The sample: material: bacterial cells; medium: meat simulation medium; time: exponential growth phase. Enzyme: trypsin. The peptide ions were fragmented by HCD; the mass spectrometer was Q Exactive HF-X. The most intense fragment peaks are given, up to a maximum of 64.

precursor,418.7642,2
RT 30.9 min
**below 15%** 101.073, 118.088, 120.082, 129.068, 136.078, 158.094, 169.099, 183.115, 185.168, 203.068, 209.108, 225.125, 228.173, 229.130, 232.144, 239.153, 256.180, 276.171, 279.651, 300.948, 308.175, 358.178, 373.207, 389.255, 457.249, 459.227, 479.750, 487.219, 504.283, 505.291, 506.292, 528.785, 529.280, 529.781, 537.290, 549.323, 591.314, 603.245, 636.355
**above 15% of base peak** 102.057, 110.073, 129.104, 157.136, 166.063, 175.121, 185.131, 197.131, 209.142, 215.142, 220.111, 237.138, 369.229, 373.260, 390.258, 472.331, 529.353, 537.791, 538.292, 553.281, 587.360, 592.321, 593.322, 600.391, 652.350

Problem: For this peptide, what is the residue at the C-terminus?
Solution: R, arginine.

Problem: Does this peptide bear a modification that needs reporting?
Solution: None.

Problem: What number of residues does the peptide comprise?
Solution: Number of residues: 8.

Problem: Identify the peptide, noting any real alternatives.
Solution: VHAGLLAR
Confidence: high, 98%
Lower-ranked matches: none

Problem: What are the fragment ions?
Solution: 110.073 [H immonium], 158.094 [y1-NH3], 175.121 [y1], 209.142 [a2], 229.130 [y2-NH3], 237.138 [b2], 308.175 [b3], 369.229 [y7 2+], 472.331 [y4], 529.353 [y5], 600.391 [y6]

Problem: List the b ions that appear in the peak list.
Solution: b2 and b3.

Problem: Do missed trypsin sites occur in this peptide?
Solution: Missed cleavages: none.